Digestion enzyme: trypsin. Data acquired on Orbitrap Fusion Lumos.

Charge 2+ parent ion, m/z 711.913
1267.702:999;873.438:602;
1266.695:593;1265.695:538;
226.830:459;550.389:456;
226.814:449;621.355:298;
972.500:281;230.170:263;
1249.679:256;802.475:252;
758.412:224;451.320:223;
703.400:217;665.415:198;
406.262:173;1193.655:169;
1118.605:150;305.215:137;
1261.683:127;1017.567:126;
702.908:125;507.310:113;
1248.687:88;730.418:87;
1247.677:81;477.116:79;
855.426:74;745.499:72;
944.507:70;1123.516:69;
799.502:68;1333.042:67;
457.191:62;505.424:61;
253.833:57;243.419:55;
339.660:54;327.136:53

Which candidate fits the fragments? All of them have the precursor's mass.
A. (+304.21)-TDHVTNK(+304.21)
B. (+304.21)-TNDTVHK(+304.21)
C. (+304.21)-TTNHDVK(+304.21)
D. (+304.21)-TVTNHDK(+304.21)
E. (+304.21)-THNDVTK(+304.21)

Best fit: C
The b and y ion matches total 4 for A, 4 for B, 11 for C, 5 for D and 4 for E.

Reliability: almost certain
Fragment ions:
y1	451.320
y2	550.389
y3	665.415
y4	802.475
y6	1017.567
b1	406.262
b2	507.310
b3	621.355
b4	758.412
b5	873.438
b6	972.500
b5-H2O	855.426
a4	730.418
a6	944.507
p-H2O^2	702.908
p-NH3^2	703.400
intact tag	305.215